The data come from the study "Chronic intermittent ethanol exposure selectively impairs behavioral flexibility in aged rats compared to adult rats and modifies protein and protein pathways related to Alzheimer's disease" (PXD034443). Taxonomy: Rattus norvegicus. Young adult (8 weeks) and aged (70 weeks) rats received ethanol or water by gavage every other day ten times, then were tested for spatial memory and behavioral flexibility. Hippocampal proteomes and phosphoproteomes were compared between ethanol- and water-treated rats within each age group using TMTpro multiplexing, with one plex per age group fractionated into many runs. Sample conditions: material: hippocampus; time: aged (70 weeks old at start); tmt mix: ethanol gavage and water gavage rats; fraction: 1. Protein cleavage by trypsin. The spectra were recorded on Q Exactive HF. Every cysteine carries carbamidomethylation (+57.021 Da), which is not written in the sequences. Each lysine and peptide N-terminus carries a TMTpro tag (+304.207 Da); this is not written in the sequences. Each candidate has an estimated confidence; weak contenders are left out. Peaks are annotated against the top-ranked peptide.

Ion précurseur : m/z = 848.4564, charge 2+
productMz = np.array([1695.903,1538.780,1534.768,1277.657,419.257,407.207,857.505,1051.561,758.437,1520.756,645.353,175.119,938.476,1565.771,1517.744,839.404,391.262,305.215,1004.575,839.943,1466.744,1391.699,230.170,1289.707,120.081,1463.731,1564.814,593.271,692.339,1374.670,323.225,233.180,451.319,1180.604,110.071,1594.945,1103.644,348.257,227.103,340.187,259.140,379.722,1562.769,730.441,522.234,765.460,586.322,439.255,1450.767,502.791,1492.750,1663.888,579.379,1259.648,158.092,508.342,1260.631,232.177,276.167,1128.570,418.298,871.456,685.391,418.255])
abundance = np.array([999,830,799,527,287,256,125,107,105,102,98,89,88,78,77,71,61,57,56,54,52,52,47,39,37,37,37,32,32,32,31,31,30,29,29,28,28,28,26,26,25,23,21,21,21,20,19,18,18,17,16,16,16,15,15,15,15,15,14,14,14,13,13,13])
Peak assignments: [(175.119, "y1"), (276.167, "y2"), (407.207, "y3"), (522.234, "y4"), (593.271, "y5"), (692.339, "y6"), (839.404, "y7"), (938.476, "y8"), (1051.561, "y9"), (1180.604, "y10"), (1277.657, "y11"), (419.257, "b1"), (645.353, "b3"), (758.437, "b4"), (857.505, "b5"), (1004.575, "b6"), (1103.644, "b7"), (1289.707, "b9"), (158.092, "y1-NH3"), (259.140, "y2-NH3"), (1259.648, "y11-H2O"), (1260.631, "y11-NH3"), (391.262, "a1"), (730.441, "a4"), (839.943, "prec-NH3(2+)"), (1695.903, "prec"), (340.187, "PEI internal"), (439.255, "PEIV internal"), (586.322, "PEIVF internal"), (685.391, "PEIVFV internal"), (120.081, "F immonium"), (305.215, "tag ion")]
Best hit: NPEIVFVADMTR
How sure: secure, 99%
Modified residues: only the fixed ones
Molecular formula: C69[13C]7H123N17[15N]2O22S
Mass error: -0.2 ppm
Intensity explained: 57%
Bonds covered: 11 of 11